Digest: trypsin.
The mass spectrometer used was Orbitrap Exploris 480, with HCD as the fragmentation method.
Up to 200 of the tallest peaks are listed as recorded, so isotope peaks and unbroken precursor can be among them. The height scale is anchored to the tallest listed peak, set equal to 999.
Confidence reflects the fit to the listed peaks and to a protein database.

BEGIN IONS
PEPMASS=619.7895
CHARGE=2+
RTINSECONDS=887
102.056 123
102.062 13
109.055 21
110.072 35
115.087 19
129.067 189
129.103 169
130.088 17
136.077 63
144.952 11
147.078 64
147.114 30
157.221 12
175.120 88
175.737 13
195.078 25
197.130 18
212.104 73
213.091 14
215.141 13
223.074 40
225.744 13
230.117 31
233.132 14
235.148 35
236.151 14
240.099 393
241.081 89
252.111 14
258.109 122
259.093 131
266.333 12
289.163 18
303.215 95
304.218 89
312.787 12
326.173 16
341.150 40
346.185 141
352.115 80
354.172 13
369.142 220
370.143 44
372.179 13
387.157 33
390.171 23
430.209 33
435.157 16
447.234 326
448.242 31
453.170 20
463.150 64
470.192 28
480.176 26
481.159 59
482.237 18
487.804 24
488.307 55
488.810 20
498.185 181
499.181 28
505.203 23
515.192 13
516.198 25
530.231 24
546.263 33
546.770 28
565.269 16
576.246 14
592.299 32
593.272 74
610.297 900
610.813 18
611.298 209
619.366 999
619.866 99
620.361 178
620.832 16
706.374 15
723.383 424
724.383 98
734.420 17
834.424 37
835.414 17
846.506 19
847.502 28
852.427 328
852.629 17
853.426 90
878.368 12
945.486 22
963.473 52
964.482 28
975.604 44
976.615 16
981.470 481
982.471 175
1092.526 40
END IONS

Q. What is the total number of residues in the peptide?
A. Number of residues: 10.

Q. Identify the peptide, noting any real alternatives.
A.
1. EQEEIYTGNR (0.99)

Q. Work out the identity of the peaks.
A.
610.297 y5
981.470 y8
723.383 y6
240.099 b2-H2O
852.427 y7
447.234 y4
369.142 b3-H2O
611.298 y5 isotope
498.185 b4-H2O
982.471 y8 isotope
346.185 y3
259.093 EE internal
102.056 a1
258.109 b2
724.383 y6 isotope
853.426 y7 isotope
241.081 b2-NH3
175.120 y1
593.272 y5-NH3
136.077 Imm-Y
370.143 b3-H2O isotope
834.424 y7-H2O
430.209 y4-NH3
546.263 y9-H2O²⁺
387.157 b3
230.117 a2
516.198 b4
289.163 y2
482.237 y8-H2O²⁺
372.179 EEI internal